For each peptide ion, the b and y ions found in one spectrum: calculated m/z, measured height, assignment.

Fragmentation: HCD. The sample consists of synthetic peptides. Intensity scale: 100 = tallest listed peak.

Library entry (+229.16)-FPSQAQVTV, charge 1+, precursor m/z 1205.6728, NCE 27
BEGIN PEAKS
- 377.239 55 b1
- 446.261 2 y4
- 474.291 4 b2
- 561.323 11 b3
- 645.357 2 y6
- 689.382 36 b4
- 760.419 45 b5
- 829.441 74 y8
- 888.478 77 b6
- 987.546 100 b7
- 1088.594 47 b8
END PEAKS

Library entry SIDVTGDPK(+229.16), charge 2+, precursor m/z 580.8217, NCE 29
BEGIN PEAKS
- 201.123 13 b2
- 316.150 52 b3
- 373.716 4 y5(2+)
- 376.276 6 y1
- 415.219 8 b4
- 473.328 100 y2
- 516.266 7 b5
- 588.355 8 y3
- 645.377 31 y4
- 746.425 48 y5
- 845.493 6 y6
- 960.520 14 y7
END PEAKS

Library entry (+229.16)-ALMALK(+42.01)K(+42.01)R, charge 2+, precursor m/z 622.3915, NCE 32
BEGIN PEAKS
- 175.119 97 y1
- 301.207 100 b1
- 414.291 61 b2
- 515.330 14 y3
- 545.332 42 b3
- 616.369 49 b4
- 628.414 15 y4
- 699.451 29 y5
- 729.453 31 b5
- 830.492 21 y6
- 899.559 20 b6
- 943.576 22 y7
END PEAKS

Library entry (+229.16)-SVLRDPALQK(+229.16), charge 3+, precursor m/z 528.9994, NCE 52
BEGIN PEAKS
- 317.202 79 b1
- 343.232 23 b4(2+)
- 376.276 54 y1
- 400.745 21 b5(2+)
- 416.271 100 b2
- 449.271 3 b6(2+)
- 484.790 4 b7(2+)
- 504.334 28 y2
- 529.355 36 b3
- 541.332 1 b8(2+)
- 617.418 12 y3
- 685.456 3 b4
- 688.456 6 y4
- 785.508 8 y5
- 800.483 3 b5
- 897.536 2 b6
- 900.535 2 y6
- 968.573 1 b7
END PEAKS

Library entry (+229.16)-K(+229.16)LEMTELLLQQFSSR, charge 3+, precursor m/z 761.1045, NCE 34
BEGIN PEAKS
- 175.119 10 y1
- 262.151 4 y2
- 294.218 9 b1(2+)
- 349.183 8 y3
- 350.760 7 b2(2+)
- 376.688 1 y6(2+)
- 415.281 47 b3(2+)
- 480.801 18 b4(2+)
- 496.251 12 y4
- 531.325 21 b5(2+)
- 587.428 3 b1
- 595.846 100 b6(2+)
- 624.310 16 y5
- 652.388 79 b7(2+)
- 708.930 50 b8(2+)
- 752.369 26 y6
- 765.472 13 b9(2+)
- 865.453 32 y7
- 893.531 2 b11(2+)
- 960.595 2 b4
- 978.537 19 y8
- 1054.097 4 b14(2+)
- 1061.643 2 b5
- 1091.621 11 y9
- 1190.686 6 b6
- 1220.663 6 y10
- 1303.770 5 b7
- 1321.711 6 y11
- 1416.854 3 b8
- 1452.752 5 y12
- 1529.938 1 b9
- 1581.794 2 y13
- 1694.878 2 y14
END PEAKS

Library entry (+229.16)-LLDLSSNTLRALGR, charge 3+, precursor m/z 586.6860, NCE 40
BEGIN PEAKS
- 175.119 28 y1
- 232.140 11 y2
- 286.685 3 y5(2+)
- 343.254 23 b1
- 345.224 9 y3
- 393.751 4 y7(2+)
- 416.262 30 y4
- 450.772 3 y8(2+)
- 456.338 17 b2
- 494.288 4 y9(2+)
- 537.804 6 y10(2+)
- 571.365 100 b3
- 572.363 29 y5
- 594.346 65 y11(2+)
- 651.860 12 y12(2+)
- 671.898 6 b10(2+)
- 684.449 30 b4
- 685.447 10 y6
- 707.417 4 b11(2+)
- 708.402 22 y13(2+)
- 763.959 2 b12(2+)
- 771.481 18 b5
- 792.470 13 b13(2+)
- 858.513 10 b6
- 972.556 8 b7
- 987.569 2 y9
- 1073.604 3 b8
- 1074.601 4 y10
- 1186.688 2 b9
- 1187.686 3 y11
- 1302.712 2 y12
END PEAKS

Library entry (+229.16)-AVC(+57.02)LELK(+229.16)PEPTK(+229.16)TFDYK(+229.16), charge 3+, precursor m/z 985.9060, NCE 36
BEGIN PEAKS
- 301.207 37 b1
- 376.276 47 y1
- 400.276 32 b2
- 539.339 100 y2
- 560.306 21 b3
- 636.891 74 b7(2+)
- 654.366 16 y3
- 673.390 21 b4
- 729.424 68 y8(2+)
- 749.939 32 b9(2+)
- 801.434 16 y4
- 802.433 58 b5
- 842.472 47 y10(2+)
- 902.482 21 y5
- 915.517 26 b6
- 1021.100 21 y11(2+)
- 1077.642 21 y12(2+)
- 1078.142 16 b13(2+)
- 1142.164 21 y13(2+)
- 1198.706 11 y14(2+)
- 1209.189 53 b15(2+)
- 1272.775 37 b7
- 1278.721 11 y15(2+)
- 1328.255 16 y16(2+)
- 1457.840 37 y8
- 1498.870 16 b9
- 1683.936 32 y10
END PEAKS

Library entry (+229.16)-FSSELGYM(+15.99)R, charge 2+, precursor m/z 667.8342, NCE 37
BEGIN PEAKS
- 175.119 47 y1
- 377.239 28 b1
- 464.271 17 b2
- 542.239 2 y4
- 551.303 17 b3
- 655.323 3 y5
- 680.345 88 b4
- 793.429 36 b5
- 850.451 100 b6
- 871.398 1 y7
- 958.430 4 y8
- 1013.514 29 b7
- 1160.550 2 b8
END PEAKS

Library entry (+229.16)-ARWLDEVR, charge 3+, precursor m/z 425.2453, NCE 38
BEGIN PEAKS
- 175.119 50 y1
- 229.158 23 b2(2+)
- 274.187 76 y2
- 301.207 10 b1
- 322.198 4 b3(2+)
- 378.740 6 b4(2+)
- 403.230 40 y3
- 436.253 100 b5(2+)
- 457.308 5 b2
- 500.774 36 b6(2+)
- 518.257 46 y4
- 631.341 20 y5
- 756.472 1 b4
- 817.420 11 y6
- 871.499 3 b5
- 1000.541 2 b6
END PEAKS

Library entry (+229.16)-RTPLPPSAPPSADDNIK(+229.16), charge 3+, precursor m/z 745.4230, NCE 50
BEGIN PEAKS
- 193.639 6 b1(2+)
- 244.163 10 b2(2+)
- 292.690 5 b3(2+)
- 302.205 2 y3(2+)
- 349.232 19 b4(2+)
- 376.276 100 y1
- 386.271 46 b1
- 397.758 67 b5(2+)
- 446.284 21 b6(2+)
- 487.319 7 b2
- 489.360 29 y2
- 489.800 18 b7(2+)
- 525.319 5 b8(2+)
- 584.372 12 b3
- 593.319 2 y9(2+)
- 603.403 36 y3
- 697.456 35 b4
- 701.406 5 b12(2+)
- 718.430 17 y4
- 794.509 4 b5
- 816.433 2 b14(2+)
- 833.457 14 y5
- 891.561 2 b6
- 904.494 9 y6
- 978.593 13 b7
- 991.526 13 y7
- 1049.630 5 b8
- 1088.578 7 y8
- 1185.631 2 y9
END PEAKS

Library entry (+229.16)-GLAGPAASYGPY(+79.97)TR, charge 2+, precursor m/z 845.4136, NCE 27
BEGIN PEAKS
- 175.119 40 y1
- 276.167 9 y2
- 287.192 29 b1
- 400.276 77 b2
- 471.313 100 b3
- 528.334 64 b4
- 616.249 16 y4
- 673.271 77 y5
- 696.424 19 b6
- 767.461 48 b7
- 854.493 42 b8
- 923.366 30 y7
- 994.403 20 y8
- 1017.557 48 b9
- 1074.578 21 b10
- 1162.493 32 y10
- 1219.514 39 y11
- 1290.551 28 y12
- 1403.635 8 y13
- 1515.708 16 b13
END PEAKS

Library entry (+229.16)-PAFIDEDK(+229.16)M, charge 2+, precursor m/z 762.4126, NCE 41
BEGIN PEAKS
- 398.260 85 b2
- 507.316 100 y2
- 545.328 80 b3
- 622.343 17 y3
- 658.413 16 b4
- 751.386 32 y4
- 773.440 44 b5
- 866.413 26 y5
- 902.482 9 b6
- 979.497 10 y6
- 1017.509 17 b7
- 1126.565 6 y7
END PEAKS

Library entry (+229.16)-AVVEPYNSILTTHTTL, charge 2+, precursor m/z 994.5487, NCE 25
BEGIN PEAKS
- 301.207 9 b1
- 400.276 15 b2
- 471.256 24 y4
- 499.344 13 b3
- 572.304 12 y5
- 628.387 32 b4
- 673.352 13 y6
- 786.436 9 y7
- 827.954 19 b13(2+)
- 878.478 49 b14(2+)
- 888.503 6 b6
- 929.001 39 b15(2+)
- 986.552 100 y9
- 1202.662 14 b9
- 1315.746 15 b10
- 1360.711 7 y12
- 1416.794 9 b11
- 1517.841 8 b12
END PEAKS